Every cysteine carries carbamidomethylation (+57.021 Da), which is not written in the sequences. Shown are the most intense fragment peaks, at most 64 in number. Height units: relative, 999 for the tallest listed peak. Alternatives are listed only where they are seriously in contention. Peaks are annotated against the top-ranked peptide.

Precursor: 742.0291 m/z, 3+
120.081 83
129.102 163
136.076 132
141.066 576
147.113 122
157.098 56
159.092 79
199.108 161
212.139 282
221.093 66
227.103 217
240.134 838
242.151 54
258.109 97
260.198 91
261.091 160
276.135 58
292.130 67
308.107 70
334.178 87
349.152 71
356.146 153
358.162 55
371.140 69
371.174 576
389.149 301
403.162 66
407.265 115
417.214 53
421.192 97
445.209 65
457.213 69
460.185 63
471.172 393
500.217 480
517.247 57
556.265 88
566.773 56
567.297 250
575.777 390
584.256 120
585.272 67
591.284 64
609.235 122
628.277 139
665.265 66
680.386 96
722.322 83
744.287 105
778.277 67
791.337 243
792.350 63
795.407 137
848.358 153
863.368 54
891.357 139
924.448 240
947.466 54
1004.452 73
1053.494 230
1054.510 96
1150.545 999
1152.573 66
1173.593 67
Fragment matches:
- y_9, 1150.55
- b_2, 240.13
- b_1, 141.07
- b_3, 371.17
- b_4, 500.22
- int(PEED), 471.17
- y_9^2+, 575.78
- int(MEQ), 389.15
- a_2, 212.14
- y_4, 567.30
- b_6, 791.34
- y_7, 924.45
- y_8, 1053.49
- int(PE), 227.10
- y_1-H2O, 129.10
- int(PE-CO), 199.11
- int(ME), 261.09
- b_7, 848.36
- int(PEE), 356.15
- b_5, 628.28
- y_6, 795.41
- imm. Y, 136.08
- y_1, 147.11
- int(PEEDI), 584.26
- y_3, 407.27
- int(PEEDIC), 744.29
- int(ICF), 421.19
- int(EQ), 258.11
- y_5, 680.39
- y_2, 260.20
- int(YGL), 334.18
- imm. F, 120.08
- int(QYG), 349.15
- int(CF), 308.11
- int(MEQ-H2O), 371.14
- int(QY), 292.13
- int(YG), 221.09
- y_9-H2O^2+, 566.77
- int(EDI), 358.16
Interpretation: (+43.01)-PVMEQYGLIPEEDICFIK [secure]
Molecular formula: C100H154N22O31S2 | Theoretical neutral mass: 2223.0592 Da | Precursor error: +2.8 ppm | Bonds covered: 16 of 17 | Protein match: Deoxynucleoside triphosphate triphosphohydrolase SAMHD1 (SAMHD1, Q9Y3Z3)

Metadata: This one is from Homo sapiens. Sample conditions: clinical group: histologically normal; time: adult; material: monocytes; extract: basic reversed-phase peptide fractionation; method: basic reversed-phase fractionation, LTQ Orbitrap Elite; fraction: 14. The enzyme used for digestion was trypsin. Fragmentation was carried out by HCD.